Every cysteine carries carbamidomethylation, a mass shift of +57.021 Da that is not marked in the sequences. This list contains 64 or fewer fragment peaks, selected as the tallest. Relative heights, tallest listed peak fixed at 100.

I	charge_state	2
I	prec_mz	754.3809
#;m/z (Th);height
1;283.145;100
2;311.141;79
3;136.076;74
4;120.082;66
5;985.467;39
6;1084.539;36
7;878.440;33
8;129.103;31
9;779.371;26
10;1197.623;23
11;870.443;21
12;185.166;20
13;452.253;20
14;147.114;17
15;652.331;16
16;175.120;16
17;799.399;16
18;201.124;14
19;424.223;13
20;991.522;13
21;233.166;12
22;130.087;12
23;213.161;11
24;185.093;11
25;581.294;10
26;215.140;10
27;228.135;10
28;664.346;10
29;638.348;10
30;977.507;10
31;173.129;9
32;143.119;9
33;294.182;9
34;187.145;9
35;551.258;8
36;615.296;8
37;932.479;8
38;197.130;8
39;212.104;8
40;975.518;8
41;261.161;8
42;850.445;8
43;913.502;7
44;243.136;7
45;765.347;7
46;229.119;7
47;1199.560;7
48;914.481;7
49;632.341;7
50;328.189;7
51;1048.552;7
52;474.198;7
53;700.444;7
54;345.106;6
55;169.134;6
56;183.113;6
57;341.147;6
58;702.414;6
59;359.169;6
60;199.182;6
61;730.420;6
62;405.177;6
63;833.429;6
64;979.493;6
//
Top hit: YFIVDAFAESAFK
Estimated confidence: 0.99
Modifications: none; Precursor error: +5.1 ppm; Backbone bonds with an ion: 10 of 12; Residues whose order the peaks leave open: Y1-F2, S10-A11
Fragment matches: 120.082 (Imm-F), 129.103 (y1-H2O), 130.087 (y1-NH3), 136.076 (Imm-Y), 147.114 (y1), 185.166 (internal-IV-CO), 213.161 (internal-IV), 233.166 (internal-FI-CO), 261.161 (internal-FI), 283.145 (a2), 294.182 (y2), 311.141 (b2), 328.189 (internal-IVD), 405.177 (internal-DAFA), 424.223 (b3), 452.253 (y4), 581.294 (y5), 652.331 (y6), 664.346 (y12-NH3²⁺), 799.399 (y7), 870.443 (y8), 985.467 (y9), 1084.539 (y10), 1197.623 (y11)

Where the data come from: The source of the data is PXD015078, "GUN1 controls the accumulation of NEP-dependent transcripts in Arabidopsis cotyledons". The analysed material came from Arabidopsis thaliana. Recorded for this sample: strain: Col-0; genotype: wild type; material: seedlings (cotyledons); treatment: lincomycin; time: 6 days after sowing; extract: soluble protein fraction. Digestion protease: trypsin. Which instrument? Q Exactive.